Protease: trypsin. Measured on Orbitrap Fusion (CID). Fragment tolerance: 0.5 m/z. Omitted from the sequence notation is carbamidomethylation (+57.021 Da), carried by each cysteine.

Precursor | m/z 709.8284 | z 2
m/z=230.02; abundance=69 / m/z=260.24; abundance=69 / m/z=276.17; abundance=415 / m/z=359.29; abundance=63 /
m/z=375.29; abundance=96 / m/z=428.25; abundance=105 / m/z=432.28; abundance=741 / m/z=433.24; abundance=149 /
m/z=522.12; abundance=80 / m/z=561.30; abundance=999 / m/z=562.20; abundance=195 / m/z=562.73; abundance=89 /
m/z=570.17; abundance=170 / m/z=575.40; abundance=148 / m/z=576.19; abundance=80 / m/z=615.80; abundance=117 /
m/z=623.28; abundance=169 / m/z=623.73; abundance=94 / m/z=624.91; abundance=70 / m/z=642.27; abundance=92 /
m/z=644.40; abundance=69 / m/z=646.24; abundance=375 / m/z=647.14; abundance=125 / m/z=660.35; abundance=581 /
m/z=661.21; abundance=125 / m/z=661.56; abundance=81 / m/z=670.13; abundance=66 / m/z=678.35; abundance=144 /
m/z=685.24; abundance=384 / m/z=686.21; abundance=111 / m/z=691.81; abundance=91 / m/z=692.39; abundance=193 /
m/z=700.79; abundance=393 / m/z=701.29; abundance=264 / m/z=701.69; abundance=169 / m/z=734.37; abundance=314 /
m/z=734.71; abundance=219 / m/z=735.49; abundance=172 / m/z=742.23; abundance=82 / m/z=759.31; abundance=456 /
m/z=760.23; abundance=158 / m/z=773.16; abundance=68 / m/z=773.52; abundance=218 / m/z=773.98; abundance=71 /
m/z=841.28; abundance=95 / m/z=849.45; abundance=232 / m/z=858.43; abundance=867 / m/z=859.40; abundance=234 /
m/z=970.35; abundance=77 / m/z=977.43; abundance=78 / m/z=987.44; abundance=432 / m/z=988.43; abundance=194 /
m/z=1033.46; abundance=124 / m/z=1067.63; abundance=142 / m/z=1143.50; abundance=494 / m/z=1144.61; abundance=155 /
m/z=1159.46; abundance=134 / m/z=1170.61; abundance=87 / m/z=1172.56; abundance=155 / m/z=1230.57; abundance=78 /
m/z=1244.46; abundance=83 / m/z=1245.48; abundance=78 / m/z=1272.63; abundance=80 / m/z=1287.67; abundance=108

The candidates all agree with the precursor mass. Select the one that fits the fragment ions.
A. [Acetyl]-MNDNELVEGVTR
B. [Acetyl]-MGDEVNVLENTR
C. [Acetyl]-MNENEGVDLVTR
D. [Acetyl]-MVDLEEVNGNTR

Answer: A, [Acetyl]-MNDNELVEGVTR.

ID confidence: 99%
Explained peaks: 260.24 is a2, 276.17 is y2, 375.29 is y3, 432.28 is y4, 433.24 is y4 13C, 561.30 is y5, 562.20 is y5 13C, 623.28 is y11^2, 646.24 is b5, 647.14 is b5 13C, 660.35 is y6, 661.21 is y6 13C, 700.79 is precursor-H2O^2, 742.23 is b6-NH3, 759.31 is b6, 760.23 is b6 13C, 773.52 is y7, 841.28 is b7-NH3, 858.43 is b7, 859.40 is b7 13C, 970.35 is b8-NH3, 987.44 is b8, 988.43 is b8 13C, 1143.50 is b10, 1144.61 is b10 13C, 1244.46 is b11, 1245.48 is b11 13C